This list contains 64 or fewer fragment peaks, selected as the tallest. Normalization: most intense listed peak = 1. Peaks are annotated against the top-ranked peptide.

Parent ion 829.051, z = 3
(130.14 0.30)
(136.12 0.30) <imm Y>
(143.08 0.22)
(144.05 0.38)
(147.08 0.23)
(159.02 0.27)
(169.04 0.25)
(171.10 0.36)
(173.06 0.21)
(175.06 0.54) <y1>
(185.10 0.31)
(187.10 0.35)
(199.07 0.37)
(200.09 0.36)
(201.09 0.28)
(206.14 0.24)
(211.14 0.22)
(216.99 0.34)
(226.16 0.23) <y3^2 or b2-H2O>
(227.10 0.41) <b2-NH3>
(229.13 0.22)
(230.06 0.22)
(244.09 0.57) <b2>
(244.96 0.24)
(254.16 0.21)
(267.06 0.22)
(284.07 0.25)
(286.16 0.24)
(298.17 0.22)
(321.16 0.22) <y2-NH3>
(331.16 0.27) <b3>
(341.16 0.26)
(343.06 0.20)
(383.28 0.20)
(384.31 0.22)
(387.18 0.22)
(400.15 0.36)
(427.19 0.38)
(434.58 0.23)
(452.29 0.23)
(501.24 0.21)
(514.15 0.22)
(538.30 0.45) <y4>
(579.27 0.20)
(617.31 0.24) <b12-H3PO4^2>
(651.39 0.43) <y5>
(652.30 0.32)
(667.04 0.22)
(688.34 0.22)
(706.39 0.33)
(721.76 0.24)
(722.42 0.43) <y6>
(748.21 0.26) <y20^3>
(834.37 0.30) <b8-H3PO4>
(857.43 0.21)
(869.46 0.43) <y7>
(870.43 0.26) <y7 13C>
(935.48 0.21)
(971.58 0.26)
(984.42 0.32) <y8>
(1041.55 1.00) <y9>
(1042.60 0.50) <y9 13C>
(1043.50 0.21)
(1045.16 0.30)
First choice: DQSPAS[Phospho]HEIATNLGDFAISLYR, probability 50% or DQS[Phospho]PASHEIATNLGDFAISLYR, probability 45%
Same sequence; the site is what is uncertain.

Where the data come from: The biological source of the sample is Mus musculus. MS instrument: Orbitrap Fusion Lumos. Fragment m/z values are accurate only to about 0.5.